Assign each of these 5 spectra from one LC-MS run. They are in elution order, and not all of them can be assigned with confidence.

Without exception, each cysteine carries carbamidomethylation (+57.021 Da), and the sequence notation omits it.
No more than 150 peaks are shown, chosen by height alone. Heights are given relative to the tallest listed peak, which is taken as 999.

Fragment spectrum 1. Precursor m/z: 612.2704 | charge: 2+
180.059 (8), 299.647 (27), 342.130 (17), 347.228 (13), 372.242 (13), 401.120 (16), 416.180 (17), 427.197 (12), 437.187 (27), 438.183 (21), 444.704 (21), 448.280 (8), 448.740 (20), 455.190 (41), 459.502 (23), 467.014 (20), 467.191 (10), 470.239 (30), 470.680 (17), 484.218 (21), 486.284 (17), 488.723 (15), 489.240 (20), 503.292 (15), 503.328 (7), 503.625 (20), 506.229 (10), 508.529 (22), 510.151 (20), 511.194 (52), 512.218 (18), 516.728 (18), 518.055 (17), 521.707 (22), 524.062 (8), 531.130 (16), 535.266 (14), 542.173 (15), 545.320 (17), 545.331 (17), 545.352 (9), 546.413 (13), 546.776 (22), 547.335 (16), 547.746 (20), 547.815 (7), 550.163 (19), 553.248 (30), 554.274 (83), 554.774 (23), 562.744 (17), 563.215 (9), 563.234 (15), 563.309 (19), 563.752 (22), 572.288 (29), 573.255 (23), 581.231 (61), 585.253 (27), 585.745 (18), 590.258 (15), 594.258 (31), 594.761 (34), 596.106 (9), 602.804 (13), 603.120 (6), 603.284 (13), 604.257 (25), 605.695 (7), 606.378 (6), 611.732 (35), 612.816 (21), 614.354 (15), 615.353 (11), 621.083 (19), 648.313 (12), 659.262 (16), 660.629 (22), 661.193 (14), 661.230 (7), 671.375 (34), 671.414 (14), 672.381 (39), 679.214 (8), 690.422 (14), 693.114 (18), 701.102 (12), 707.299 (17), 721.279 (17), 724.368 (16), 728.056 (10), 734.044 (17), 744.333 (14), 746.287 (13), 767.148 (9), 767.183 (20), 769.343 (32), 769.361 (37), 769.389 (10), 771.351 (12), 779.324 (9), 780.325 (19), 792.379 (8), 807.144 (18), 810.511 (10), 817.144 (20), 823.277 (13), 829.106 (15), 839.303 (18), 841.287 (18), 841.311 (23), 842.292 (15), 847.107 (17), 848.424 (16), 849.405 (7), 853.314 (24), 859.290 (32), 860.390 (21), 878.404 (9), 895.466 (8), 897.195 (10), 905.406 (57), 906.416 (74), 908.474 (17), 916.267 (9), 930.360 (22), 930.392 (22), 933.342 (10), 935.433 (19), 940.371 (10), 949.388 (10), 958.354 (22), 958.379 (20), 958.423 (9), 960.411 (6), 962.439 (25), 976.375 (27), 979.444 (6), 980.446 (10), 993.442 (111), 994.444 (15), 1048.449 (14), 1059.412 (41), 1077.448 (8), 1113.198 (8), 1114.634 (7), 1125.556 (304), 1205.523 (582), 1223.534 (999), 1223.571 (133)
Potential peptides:
1) ETSHGS[Phospho]PTVTK: 0.90
Mods: phosphorylation on S6
Chemical formula: C47H79N14O22P
Taxon: Homo sapiens
Fragment ions: 1223.534 precursor | 993.442 y9 | 906.416 y8 | 581.231 b6-H3PO4 | 1059.412 b10-H2O | 455.190 b4 | 671.375 y7-H3PO4 | 769.343 y7 | 859.290 b8-H2O | 437.187 b4-H2O | 976.375 b9 | 958.354 b9-H2O | 484.218 a5 | 444.704 y8-H2O 2+ | 547.746 y10 2+ | 512.218 b5 | 545.331 y5 | 994.444 y9 isotope | 614.354 y6-H3PO4 | 661.193 b6-H2O | 347.228 y3 | 427.197 a4 | 615.353 y6-H3PO4 isotope | 779.324 b8-H3PO4 | 878.404 b9-H3PO4 | 679.214 b6 | 1077.448 b10 | 448.280 y4 | 895.466 y9-H3PO4 | 979.444 b10-H3PO4

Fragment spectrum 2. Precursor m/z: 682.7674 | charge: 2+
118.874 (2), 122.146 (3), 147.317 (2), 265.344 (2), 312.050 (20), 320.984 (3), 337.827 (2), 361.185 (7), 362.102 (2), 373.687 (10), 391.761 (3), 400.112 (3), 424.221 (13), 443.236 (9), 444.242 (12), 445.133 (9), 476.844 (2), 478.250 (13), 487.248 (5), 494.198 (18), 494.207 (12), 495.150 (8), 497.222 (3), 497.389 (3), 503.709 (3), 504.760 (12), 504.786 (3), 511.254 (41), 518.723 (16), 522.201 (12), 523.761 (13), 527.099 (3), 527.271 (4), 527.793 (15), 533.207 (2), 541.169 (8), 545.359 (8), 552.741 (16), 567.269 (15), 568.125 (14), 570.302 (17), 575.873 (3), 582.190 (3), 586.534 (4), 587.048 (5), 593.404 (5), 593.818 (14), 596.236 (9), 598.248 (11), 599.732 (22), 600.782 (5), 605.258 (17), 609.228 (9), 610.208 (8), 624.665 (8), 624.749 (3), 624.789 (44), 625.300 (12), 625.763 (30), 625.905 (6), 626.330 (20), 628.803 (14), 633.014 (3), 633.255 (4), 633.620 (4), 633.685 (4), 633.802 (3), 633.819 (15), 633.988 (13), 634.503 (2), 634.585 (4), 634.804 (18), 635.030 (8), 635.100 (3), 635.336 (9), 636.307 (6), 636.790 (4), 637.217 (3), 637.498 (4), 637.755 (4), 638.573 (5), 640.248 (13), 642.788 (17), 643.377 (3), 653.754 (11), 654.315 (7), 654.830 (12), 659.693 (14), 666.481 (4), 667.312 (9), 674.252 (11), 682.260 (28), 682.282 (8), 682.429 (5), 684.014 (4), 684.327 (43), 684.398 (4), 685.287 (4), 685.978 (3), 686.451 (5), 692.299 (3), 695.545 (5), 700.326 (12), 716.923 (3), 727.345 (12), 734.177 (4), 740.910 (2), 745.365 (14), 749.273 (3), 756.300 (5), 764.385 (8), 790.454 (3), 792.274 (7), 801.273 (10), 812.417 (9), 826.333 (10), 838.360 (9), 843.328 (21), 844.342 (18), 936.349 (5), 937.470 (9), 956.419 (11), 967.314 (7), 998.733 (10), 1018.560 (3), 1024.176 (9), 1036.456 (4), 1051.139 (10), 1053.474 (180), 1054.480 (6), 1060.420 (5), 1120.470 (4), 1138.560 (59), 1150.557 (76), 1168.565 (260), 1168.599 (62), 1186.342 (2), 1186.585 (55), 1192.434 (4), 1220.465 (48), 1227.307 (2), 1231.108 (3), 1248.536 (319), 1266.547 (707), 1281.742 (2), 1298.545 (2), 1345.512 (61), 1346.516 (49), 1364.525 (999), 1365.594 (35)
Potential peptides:
1) SGS[Phospho]PISS[Phospho]EERR: 0.65
2) S[Phospho]GSPISS[Phospho]EERR: 0.10
3) SGS[Phospho]PIS[Phospho]SEERR: 0.10
Taxon: Homo sapiens
Fragment ions, taking the likeliest candidate: 1364.525 precursor | 1053.474 y8 | 1220.465 y9 | 511.254 b6-H3PO4 | 843.328 y6 | 494.198 a5 | 518.723 y8-NH3 2+ | 745.365 y6-H3PO4 | 478.250 y8-H3PO4 2+ | 424.221 b5-H3PO4 | 522.201 b5 | 674.252 precursor-NH3 2+ | 956.419 y7 | 443.236 y3-NH3 | 609.228 b6 | 1054.480 y8 isotope | 756.300 y5 | 936.349 b9-H3PO4 | 1036.456 y8-NH3

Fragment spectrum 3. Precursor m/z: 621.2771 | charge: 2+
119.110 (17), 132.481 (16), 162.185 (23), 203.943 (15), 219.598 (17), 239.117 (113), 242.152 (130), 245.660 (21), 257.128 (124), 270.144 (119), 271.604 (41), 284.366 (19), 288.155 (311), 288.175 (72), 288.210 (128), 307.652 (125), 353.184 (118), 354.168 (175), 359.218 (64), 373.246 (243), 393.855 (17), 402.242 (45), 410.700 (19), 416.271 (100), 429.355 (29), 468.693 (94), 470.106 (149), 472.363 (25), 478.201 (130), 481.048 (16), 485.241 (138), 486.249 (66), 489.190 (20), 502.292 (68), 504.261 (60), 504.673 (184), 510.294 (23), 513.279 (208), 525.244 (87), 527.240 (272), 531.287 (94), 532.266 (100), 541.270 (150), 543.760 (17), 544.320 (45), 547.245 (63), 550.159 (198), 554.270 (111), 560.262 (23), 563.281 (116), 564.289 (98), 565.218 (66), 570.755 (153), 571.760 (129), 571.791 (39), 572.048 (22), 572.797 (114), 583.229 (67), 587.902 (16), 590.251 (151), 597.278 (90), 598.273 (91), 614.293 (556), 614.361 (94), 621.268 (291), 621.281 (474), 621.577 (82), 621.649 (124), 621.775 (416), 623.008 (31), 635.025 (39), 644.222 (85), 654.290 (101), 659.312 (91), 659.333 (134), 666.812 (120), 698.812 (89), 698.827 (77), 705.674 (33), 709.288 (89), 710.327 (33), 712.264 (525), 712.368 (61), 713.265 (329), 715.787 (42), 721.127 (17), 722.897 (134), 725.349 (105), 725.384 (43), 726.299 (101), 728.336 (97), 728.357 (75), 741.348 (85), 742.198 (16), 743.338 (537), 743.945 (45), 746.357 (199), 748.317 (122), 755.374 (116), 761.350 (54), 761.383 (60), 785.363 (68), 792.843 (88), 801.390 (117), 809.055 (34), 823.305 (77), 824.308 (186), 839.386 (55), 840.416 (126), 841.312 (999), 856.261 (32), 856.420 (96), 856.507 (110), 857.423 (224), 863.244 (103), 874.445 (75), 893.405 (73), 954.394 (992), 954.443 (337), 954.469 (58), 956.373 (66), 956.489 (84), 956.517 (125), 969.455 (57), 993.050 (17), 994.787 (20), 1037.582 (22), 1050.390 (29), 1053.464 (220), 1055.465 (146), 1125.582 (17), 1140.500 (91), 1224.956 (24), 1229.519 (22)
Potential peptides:
1) TSVLEESGPS[Phospho]R: 0.85
2) TSVLEES[Phospho]GPSR: 0.15
Mods: phosphorylation on S10
Chemical formula: C47H81N14O23P
Taxon: Homo sapiens
Fragment ions, taking the likeliest candidate: 841.312 y7 | 954.394 y8 | 614.293 y6-H3PO4 | 743.338 y7-H3PO4 | 712.264 y6 | 621.281 precursor 2+ | 713.265 y6 isotope | 288.155 b3 | 527.240 y9 2+ | 1053.464 y9 | 746.357 b7 | 570.755 y10 2+ | 485.241 y5-H3PO4 | 659.333 b6 | 307.652 y6-H3PO4 2+ | 270.144 b3-H2O | 728.336 b7-H2O | 856.420 y8-H3PO4 | 468.693 y8-H2O 2+ | 1140.500 y10 | 823.305 y7-H2O | 785.363 b8-H2O | 583.229 y5 | 565.218 y5-H2O | 486.249 y5-H3PO4 isotope | 969.455 b10-H3PO4

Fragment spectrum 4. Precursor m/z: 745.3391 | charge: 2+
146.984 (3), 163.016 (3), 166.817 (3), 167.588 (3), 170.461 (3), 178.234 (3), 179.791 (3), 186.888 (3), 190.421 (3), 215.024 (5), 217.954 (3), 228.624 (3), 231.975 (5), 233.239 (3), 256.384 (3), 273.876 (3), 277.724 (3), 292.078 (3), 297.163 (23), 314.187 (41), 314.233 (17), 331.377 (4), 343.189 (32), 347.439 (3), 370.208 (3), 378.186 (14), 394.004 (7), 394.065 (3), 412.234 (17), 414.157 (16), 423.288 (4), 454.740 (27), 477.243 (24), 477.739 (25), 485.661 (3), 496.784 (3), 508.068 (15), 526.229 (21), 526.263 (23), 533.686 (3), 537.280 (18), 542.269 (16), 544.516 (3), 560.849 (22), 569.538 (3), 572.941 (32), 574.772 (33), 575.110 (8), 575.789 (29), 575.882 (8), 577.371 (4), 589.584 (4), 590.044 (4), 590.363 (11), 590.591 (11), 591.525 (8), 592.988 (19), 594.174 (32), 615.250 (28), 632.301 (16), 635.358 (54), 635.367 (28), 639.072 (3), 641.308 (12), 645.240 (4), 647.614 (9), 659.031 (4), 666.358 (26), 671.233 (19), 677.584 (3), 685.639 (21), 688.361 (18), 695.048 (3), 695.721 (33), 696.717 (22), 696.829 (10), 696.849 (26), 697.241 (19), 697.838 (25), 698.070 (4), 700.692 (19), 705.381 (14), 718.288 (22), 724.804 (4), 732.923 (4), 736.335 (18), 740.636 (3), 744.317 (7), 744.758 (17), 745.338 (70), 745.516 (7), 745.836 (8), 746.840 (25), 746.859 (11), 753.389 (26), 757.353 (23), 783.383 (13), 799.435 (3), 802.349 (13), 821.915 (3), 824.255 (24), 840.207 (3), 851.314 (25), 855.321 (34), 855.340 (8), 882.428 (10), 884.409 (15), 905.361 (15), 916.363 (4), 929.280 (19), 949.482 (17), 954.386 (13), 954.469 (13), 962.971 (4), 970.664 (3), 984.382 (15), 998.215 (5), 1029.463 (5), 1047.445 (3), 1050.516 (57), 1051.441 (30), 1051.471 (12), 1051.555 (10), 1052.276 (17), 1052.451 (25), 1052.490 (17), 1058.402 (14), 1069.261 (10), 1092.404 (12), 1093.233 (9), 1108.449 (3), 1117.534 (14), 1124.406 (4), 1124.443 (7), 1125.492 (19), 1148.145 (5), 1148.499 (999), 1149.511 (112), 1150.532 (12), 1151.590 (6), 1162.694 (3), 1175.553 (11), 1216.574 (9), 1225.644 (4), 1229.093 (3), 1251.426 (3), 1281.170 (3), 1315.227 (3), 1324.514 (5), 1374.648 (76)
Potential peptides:
1) GGNLPPVS[Phospho]PNDSGAK: 0.70
2) GGNLPPVSPNDS[Phospho]GAK: 0.15
Taxon: Homo sapiens
Fragment ions, taking the likeliest candidate: 1148.499 y11 | 1149.511 y11 isotope | 745.338 precursor 2+ | 1050.516 y11-H3PO4 | 635.358 b7 | 855.321 y8 | 1051.441 y10 | 477.243 y10-H3PO4 2+ | 757.353 y8-H3PO4 | 526.229 y10 2+ | 736.335 precursor-H2O 2+ | 1117.534 b12-H3PO4 | 802.349 b8 | 954.386 y9 | 745.836 precursor 2+ isotope

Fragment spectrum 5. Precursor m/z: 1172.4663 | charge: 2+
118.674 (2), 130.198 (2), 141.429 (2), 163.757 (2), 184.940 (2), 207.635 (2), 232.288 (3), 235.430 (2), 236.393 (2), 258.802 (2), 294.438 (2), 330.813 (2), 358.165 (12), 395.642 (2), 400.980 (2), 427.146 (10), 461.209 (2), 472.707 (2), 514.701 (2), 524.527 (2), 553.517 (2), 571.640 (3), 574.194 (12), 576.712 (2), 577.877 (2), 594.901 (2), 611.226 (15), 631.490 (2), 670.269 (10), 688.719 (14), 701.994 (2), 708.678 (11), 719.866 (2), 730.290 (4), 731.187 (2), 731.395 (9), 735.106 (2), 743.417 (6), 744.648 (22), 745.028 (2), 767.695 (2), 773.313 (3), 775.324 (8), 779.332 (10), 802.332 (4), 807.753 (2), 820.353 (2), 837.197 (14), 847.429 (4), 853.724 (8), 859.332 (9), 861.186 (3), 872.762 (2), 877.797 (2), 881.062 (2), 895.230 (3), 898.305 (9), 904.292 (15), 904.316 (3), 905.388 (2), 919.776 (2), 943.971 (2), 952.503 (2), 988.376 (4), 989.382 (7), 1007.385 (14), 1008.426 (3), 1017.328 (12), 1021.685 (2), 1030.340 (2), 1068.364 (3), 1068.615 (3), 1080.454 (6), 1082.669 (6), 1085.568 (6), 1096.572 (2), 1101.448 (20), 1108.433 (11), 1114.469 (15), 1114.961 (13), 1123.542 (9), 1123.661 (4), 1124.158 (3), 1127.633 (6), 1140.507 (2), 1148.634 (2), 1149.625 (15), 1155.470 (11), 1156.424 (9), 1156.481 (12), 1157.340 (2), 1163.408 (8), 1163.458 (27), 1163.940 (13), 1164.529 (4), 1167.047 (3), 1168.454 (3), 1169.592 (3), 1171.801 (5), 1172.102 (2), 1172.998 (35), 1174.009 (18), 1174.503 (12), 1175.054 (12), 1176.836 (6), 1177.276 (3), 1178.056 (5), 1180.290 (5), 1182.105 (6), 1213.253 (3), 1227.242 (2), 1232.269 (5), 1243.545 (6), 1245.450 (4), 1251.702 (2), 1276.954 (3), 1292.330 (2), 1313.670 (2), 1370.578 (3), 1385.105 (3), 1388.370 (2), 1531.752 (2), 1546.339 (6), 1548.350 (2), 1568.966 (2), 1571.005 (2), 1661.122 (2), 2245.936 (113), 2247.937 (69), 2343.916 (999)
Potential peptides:
1) EEGELEDGEISDDDNNS[Phospho]QIR: 0.35
2) EEGELEDGEIS[Phospho]DDDNNSQIR: 0.25
Fragment ions, taking the likeliest candidate: 2343.916 precursor | 1163.458 precursor-H2O 2+ | 1101.448 b10 | 1163.940 precursor-NH3 2+ | 427.146 b4-H2O | 670.269 y11-NH3 2+ | 859.332 b8 | 1156.424 y9 | 988.376 b9

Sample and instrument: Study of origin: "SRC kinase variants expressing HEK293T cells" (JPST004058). This sample is of Homo sapiens origin. Recorded for this sample: strain: HEK293T; material: cell lysate; extract: TiO2 phosphopeptide enrichment; genotype: GFP only (control). Proteins were subjected to digestion with trypsin.